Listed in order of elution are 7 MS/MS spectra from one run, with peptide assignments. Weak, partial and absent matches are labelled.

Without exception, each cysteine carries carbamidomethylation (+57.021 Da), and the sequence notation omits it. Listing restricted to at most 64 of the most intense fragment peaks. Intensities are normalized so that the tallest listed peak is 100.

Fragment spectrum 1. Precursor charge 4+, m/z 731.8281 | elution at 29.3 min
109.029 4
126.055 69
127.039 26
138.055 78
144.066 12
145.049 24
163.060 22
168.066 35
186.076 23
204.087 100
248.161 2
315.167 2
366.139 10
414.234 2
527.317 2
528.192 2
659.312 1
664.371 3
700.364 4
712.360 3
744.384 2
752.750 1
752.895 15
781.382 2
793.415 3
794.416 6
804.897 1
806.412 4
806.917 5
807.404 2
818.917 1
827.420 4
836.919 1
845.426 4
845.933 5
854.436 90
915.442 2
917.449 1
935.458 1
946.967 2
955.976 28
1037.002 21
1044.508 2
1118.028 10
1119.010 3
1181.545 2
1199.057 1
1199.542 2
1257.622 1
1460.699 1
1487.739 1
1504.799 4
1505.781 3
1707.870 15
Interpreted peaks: 248.161 [y2 +TK] | 712.360 [y7] | 315.167 [b3 +VSQ] | 414.234 [b4 +V] | 527.317 [b5 +L] | 664.371 [b6 +H] | 793.415 [b7 +E] | 1044.508 [b10 +GGH] | 1257.622 [b12 +NV] | 138.055 [HexNAc fragment oxonium] | 144.066 [HexNAc fragment oxonium] | 168.066 [HexNAc-2H2O oxonium] | 186.076 [HexNAc-H2O oxonium] | 204.087 [HexNAc oxonium] | 366.139 [HexHexNAc oxonium] | 528.192 [Hex2HexNAc oxonium] | 752.895 [Y0++] | 854.436 [Y1++] | 955.976 [Y2++] | 1037.002 [Y3++] | 1118.028 [Y4++] | 1199.057 [Y5++] | 1504.799 [Y0] | 1707.870 [Y1]
Match: VSQVLHEGGHN[Glycan:HexNAc3Hex5]VTK
ID confidence: 0.90
Matched intensity: 69%; Observed mass: 2923.283 Da

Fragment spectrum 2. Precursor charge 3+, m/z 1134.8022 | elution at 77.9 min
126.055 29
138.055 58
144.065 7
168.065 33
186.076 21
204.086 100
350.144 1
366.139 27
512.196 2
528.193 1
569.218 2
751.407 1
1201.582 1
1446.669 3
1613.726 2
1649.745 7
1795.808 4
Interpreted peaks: none
Match: no reliable match
Observed mass: 3401.385 Da

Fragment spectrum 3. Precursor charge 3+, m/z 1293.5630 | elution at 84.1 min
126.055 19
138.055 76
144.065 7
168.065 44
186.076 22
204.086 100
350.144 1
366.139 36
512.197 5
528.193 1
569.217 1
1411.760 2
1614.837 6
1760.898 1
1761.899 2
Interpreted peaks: none
Match: no confident match
Observed mass: 3877.667 Da

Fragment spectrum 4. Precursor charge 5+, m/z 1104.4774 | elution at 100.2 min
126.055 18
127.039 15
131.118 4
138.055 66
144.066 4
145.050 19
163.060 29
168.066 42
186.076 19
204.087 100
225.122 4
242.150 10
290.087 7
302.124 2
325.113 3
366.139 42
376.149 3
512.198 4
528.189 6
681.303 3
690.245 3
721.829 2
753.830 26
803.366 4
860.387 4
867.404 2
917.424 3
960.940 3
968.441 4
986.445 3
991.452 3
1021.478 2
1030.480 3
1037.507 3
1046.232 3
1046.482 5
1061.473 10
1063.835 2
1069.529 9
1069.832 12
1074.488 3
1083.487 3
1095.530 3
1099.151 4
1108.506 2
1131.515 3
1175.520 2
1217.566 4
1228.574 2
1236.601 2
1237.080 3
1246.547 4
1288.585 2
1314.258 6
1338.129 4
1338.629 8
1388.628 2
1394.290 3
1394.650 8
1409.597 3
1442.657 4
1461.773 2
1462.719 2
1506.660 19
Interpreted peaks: none
Match: no reliable match
Observed mass: 5517.351 Da

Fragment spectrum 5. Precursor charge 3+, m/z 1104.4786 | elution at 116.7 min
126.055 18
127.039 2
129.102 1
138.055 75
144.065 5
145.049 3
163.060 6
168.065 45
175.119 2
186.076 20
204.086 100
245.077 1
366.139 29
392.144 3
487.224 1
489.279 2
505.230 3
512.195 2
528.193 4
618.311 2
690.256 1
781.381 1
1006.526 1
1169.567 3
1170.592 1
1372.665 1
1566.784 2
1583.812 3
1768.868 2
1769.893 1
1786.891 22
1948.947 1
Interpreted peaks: 175.119 [y1 +R] | 489.279 [y4 +NSL] | 245.077 [b2 +ED] | 392.144 [b3 +F] | 505.230 [b4 +L] | 618.311 [b5 +I] | 781.381 [b6 +Y] | 487.224 [b4-H2O] | 138.055 [HexNAc fragment oxonium] | 144.065 [HexNAc fragment oxonium] | 168.065 [HexNAc-2H2O oxonium] | 186.076 [HexNAc-H2O oxonium] | 204.086 [HexNAc oxonium] | 366.139 [HexHexNAc oxonium] | 512.195 [HexHexNAcFuc oxonium] | 528.193 [Hex2HexNAc oxonium] | 1583.812 [Y0] | 1786.891 [Y1]
Match: EDFLIYSLN[Glycan:HexNAc3Hex6Fuc1]NSLR
ID confidence: 0.90
Matched intensity: 88%; Protein: Low-density lipoprotein receptor-related protein 2 (Lrp2, A2ARV4); Organism: Mus musculus; Observed mass: 3310.414 Da

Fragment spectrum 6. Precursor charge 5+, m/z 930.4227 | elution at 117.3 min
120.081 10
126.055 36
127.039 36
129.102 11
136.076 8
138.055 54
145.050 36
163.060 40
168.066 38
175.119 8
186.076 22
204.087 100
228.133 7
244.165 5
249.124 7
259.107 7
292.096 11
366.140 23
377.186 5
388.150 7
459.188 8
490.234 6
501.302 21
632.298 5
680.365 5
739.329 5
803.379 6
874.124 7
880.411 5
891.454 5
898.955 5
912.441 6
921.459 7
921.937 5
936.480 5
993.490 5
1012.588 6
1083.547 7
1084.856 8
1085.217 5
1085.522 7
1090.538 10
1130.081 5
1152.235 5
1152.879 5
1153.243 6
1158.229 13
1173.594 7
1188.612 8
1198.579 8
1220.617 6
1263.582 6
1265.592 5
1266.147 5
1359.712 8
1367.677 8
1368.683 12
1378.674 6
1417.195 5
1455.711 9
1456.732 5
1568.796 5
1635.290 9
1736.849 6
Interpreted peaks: none
Match: none found
Observed mass: 4647.077 Da

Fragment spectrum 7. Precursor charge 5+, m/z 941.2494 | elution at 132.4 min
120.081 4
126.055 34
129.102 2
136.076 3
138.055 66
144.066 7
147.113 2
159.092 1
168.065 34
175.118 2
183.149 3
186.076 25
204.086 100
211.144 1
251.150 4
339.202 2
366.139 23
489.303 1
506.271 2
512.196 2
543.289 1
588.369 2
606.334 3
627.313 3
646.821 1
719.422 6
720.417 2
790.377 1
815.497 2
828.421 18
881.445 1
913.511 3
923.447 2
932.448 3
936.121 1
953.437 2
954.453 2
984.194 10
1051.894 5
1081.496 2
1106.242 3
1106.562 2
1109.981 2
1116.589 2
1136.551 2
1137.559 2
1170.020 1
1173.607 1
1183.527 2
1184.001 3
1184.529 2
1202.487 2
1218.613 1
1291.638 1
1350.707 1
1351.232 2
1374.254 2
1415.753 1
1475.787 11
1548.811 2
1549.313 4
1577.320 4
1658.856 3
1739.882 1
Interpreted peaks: 147.113 [y1 +K] | 489.303 [y5] | 588.369 [y6 +V] | 815.497 [y8 +QV] | 251.150 [b2 +LH] | 606.334 [b5 +NQL] | 719.422 [b6 +L] | 129.102 [y1-H2O] | 138.055 [HexNAc fragment oxonium] | 144.066 [HexNAc fragment oxonium] | 168.065 [HexNAc-2H2O oxonium] | 186.076 [HexNAc-H2O oxonium] | 204.086 [HexNAc oxonium] | 366.139 [HexHexNAc oxonium] | 984.194 [Y1+++] | 1051.894 [Y2+++] | 1374.254 [Y0++] | 1475.787 [Y1++] | 1577.320 [Y2++] | 183.149 [int(LP-CO)] | 211.144 [int(LP)]
Match: LHNQLLPNTTTVEKDIDQVVTAGLK plus an N-glycan near 1955 Da; its composition is open
ID confidence: 0.90
Observed mass: 4701.211 Da

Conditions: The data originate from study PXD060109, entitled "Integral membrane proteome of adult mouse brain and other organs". Sample origin: Mus musculus. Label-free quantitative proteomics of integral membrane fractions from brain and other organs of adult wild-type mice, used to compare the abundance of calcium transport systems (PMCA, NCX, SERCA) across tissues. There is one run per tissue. Recorded for this sample: genotype: wild type; material: kidney; extract: integral membrane fraction (carbonate-extracted); time: adult. Proteolysis: trypsin.